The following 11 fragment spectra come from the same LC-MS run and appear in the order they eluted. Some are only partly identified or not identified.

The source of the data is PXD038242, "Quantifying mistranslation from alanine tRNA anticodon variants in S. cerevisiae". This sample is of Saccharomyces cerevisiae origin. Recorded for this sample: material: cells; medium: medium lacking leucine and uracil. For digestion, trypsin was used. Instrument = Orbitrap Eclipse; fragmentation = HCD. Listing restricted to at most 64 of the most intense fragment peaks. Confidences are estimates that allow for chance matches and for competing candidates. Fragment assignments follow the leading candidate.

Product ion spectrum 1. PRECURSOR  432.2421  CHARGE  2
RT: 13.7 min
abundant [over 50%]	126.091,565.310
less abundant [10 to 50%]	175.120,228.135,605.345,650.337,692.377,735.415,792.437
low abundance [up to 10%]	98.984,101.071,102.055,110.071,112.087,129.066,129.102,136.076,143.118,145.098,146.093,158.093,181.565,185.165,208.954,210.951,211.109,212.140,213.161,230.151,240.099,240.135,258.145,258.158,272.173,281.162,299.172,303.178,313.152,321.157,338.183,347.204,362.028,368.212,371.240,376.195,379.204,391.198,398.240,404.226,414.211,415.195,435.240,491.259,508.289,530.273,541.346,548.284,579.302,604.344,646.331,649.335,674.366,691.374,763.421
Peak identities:
175.120 → y1 +R
338.183 → y2 +Y
565.310 → y4 +K(ac)G
735.415 → y6 +VA
368.212 → y6²⁺
228.135 → b2 +QV
299.172 → b3 +A
158.093 → y1-NH3
321.157 → y2-NH3
548.284 → y4-NH3
211.109 → b2-NH3
281.162 → b3-H2O
508.289 → b5-H2O
101.071 → a1
391.198 → int(K(ac)GY)
398.240 → int(VAK(ac)G)
112.087 → imm R-NH3
126.091 → imm K(ac)-NH3
136.076 → imm Y
143.118 → imm K(ac)
Proposed sequence: QVAK(ac)GYR
Certainty: favoured
Observed mass: 862.470 Da

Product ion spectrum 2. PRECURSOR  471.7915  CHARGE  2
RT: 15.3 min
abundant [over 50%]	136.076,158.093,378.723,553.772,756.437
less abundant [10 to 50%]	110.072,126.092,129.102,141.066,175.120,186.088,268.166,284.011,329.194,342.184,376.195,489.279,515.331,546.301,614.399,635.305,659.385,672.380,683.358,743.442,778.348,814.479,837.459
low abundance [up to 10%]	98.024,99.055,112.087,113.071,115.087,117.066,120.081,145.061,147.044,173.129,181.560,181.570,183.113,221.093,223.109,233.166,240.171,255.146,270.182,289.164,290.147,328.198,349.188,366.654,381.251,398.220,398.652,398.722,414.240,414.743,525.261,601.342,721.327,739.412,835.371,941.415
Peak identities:
175.120 → y1 +R
515.331 → y4 +GLK(ac)
614.399 → y5 +V
743.442 → y6 +E
814.479 → y7 +A
158.093 → y1-NH3
328.198 → y2-NH3
183.113 → b2-NH3
112.087 → imm R-NH3
126.092 → imm K(ac)-NH3
Proposed sequence: KAEVGLK(ac)R
Certainty: probable
Matched intensity: 19% | Observed mass: 941.568 Da

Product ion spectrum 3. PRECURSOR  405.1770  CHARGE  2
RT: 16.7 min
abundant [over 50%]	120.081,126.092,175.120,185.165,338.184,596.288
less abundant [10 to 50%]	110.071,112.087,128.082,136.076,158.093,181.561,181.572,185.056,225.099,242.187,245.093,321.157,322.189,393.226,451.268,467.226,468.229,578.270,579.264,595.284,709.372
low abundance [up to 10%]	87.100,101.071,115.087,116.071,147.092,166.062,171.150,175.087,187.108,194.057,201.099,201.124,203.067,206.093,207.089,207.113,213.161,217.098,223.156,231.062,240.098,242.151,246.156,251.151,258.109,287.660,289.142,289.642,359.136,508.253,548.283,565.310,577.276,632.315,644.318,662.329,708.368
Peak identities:
175.120 → y1 +R
246.156 → y2 +A
393.226 → y3 +F
508.253 → y4 +D
231.062 → b2 +DD
158.093 → y1-NH3
203.067 → a2
112.087 → imm R-NH3
120.081 → imm F
Proposed sequence: DDADFAR
Certainty: favoured
Observed mass: 808.339 Da

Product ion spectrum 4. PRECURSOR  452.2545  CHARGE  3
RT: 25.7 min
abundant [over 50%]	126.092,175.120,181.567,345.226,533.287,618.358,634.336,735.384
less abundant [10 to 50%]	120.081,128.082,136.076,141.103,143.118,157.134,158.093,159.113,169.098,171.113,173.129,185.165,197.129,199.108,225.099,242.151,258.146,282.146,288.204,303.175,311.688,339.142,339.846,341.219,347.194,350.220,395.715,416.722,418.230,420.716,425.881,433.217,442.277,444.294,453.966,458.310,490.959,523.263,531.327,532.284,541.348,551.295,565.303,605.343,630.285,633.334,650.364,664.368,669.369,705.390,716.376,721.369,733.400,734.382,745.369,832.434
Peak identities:
175.120 → y1 +R
288.204 → y2 +I
345.226 → y3 +G
444.294 → y4 +V
531.327 → y5 +S
618.358 → y6 +S
705.390 → y7 +S
350.220 → b3 +VLH
551.295 → b5 +SN
650.364 → b6 +V
158.093 → y1-NH3
533.287 → b5-H2O
633.334 → b6-NH3
185.165 → a2
339.142 → int(HSN)
Proposed sequence: VLHSNVSSSVGIR
Certainty: secure
Matched intensity: 33% | Species: Saccharomyces cerevisiae | Observed mass: 1353.742 Da

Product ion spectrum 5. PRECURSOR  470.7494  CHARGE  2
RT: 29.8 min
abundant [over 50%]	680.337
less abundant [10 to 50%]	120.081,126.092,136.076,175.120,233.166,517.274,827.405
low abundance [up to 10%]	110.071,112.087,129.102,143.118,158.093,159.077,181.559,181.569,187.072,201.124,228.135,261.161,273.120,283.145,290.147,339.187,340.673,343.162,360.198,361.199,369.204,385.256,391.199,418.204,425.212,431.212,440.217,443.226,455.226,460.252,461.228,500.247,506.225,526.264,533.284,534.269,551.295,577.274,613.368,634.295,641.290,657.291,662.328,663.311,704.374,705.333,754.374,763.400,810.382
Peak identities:
175.120 → y1 +R
290.147 → y2 +D
460.252 → y3 +K(ac)
517.274 → y4 +G
680.337 → y5 +Y
340.673 → y5²⁺
827.405 → y6 +F
261.161 → b2 +IF
158.093 → y1-NH3
273.120 → y2-NH3
443.226 → y3-NH3
500.247 → y4-NH3
662.328 → y5-H2O
663.311 → y5-NH3
810.382 → y6-NH3
233.166 → a2
228.135 → int(GK(ac))
343.162 → int(GK(ac)D)
391.199 → int(YGK(ac))
506.225 → int(YGK(ac)D)
112.087 → imm R-NH3
120.081 → imm F
126.092 → imm K(ac)-NH3
136.076 → imm Y
143.118 → imm K(ac)
Proposed sequence: IFYGK(ac)DR
Certainty: secure
Matched intensity: 78% | Species: Saccharomyces cerevisiae | Observed mass: 939.484 Da

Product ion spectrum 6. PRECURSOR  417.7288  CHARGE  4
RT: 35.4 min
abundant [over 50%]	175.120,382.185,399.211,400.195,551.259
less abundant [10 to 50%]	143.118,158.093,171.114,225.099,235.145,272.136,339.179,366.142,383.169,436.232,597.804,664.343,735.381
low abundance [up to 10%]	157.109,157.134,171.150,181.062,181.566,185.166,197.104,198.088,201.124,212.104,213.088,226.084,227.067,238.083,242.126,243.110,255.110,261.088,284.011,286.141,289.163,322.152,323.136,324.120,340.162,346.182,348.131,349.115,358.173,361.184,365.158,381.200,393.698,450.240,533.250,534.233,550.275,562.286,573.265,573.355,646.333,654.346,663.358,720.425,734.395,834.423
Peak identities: none
Proposed sequence: none found
Observed mass: 1666.886 Da

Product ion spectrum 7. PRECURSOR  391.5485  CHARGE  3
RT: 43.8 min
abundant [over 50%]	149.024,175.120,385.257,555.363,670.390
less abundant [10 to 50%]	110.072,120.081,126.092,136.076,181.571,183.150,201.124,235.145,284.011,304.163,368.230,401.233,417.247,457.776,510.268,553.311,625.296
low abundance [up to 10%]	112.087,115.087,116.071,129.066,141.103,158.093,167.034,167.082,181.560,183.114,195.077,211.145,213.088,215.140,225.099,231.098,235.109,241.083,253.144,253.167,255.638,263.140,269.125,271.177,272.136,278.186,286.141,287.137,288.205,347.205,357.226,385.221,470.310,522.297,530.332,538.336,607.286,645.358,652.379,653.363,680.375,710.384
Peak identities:
175.120 → y1 +R
304.163 → y2 +E
417.247 → y3 +L
530.332 → y4 +I
645.358 → y5 +D
401.233 → y6²⁺ +R
457.776 → y7²⁺ +L
522.297 → y8²⁺ +E
158.093 → y1-NH3
287.137 → y2-NH3
241.083 → b2-H2O
510.268 → b4-H2O
255.638 → b4-H2O²⁺
625.296 → b5-H2O
231.098 → a2
385.221 → int(LRD)
112.087 → imm R-NH3
Proposed sequence: EELRDILER
Certainty: secure
Matched intensity: 30% | Species: Saccharomyces cerevisiae | Observed mass: 1171.624 Da

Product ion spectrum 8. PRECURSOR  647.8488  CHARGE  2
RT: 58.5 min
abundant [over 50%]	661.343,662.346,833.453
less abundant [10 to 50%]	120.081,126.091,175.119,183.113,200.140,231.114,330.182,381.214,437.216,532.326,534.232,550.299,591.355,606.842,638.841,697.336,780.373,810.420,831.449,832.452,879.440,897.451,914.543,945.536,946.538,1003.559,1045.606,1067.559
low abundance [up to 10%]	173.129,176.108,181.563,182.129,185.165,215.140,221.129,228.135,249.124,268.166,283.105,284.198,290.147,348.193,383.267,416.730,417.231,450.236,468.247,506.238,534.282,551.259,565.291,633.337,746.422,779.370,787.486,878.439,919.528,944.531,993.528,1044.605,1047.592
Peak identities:
175.119 → y1 +R
290.147 → y2 +D
437.216 → y3 +F
550.299 → y4 +I
697.336 → y5 +M(ox)
810.420 → y6 +L
897.451 → y7 +S
1067.559 → y8 +K(ac)
534.282 → y8²⁺
228.135 → b2 +QV
633.337 → y5-CH4SO
746.422 → y6-CH4SO
833.453 → y7-CH4SO
879.440 → y7-H2O
1003.559 → y8-CH4SO
381.214 → b3-NH3
468.247 → b4-NH3
200.140 → a2
638.841 → precursor-H2O²⁺
120.081 → imm F
126.091 → imm K(ac)-NH3
Proposed sequence: QVK(ac)SLM(ox)IFDR
Certainty: secure
Matched intensity: 38% | Species: Saccharomyces cerevisiae | Observed mass: 1293.683 Da

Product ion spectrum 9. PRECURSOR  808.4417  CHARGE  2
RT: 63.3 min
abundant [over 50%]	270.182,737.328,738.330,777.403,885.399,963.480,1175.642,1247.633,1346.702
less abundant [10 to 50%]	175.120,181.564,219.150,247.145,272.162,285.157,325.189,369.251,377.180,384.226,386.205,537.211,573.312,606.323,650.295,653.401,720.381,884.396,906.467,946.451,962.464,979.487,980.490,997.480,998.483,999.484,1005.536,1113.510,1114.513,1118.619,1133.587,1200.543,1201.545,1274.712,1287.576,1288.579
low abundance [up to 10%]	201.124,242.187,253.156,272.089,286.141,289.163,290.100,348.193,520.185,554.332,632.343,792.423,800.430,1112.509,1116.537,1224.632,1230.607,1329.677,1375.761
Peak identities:
175.120 → y1 +R
1133.587 → y9
1247.633 → y10 +N
1346.702 → y11 +V
270.182 → b2 +K(ac)V
369.251 → b3 +V
1230.607 → y10-NH3
1329.677 → y11-NH3
253.156 → b2-NH3
242.187 → a2
Proposed sequence: K(ac)VVNEIIDILM(ox)DR
Certainty: uncertain
Observed mass: 1614.869 Da
Probable co-eluting peptide: GALTVGIVNSVGSSISR, 2+, precursor 808.96. Ions: y6 606.323, y8 792.423, y9 906.467, y10 1005.536, y11 1118.619, y12 1175.642, y13 1274.712, y14 1375.761

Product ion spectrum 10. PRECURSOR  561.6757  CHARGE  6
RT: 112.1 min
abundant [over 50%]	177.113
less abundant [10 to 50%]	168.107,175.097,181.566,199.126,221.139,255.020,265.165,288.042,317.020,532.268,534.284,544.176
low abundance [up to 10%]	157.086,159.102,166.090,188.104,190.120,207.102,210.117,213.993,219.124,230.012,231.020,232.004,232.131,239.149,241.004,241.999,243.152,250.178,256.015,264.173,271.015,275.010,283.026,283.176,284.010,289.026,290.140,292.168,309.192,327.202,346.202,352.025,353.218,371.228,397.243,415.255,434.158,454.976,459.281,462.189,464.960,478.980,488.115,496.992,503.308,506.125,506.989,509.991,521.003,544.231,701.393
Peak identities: none
Proposed sequence: no confident match
Observed mass: 3364.011 Da

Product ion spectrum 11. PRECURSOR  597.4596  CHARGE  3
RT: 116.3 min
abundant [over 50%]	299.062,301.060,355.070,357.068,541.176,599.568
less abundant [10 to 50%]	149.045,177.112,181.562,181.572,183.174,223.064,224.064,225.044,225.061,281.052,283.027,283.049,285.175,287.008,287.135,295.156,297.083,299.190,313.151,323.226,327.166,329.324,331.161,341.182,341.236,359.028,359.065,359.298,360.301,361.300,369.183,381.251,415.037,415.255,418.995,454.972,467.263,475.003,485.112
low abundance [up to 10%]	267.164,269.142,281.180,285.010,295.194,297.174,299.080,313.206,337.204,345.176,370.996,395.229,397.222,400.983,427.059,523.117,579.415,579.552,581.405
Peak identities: none
Proposed sequence: not identified
Observed mass: 1789.357 Da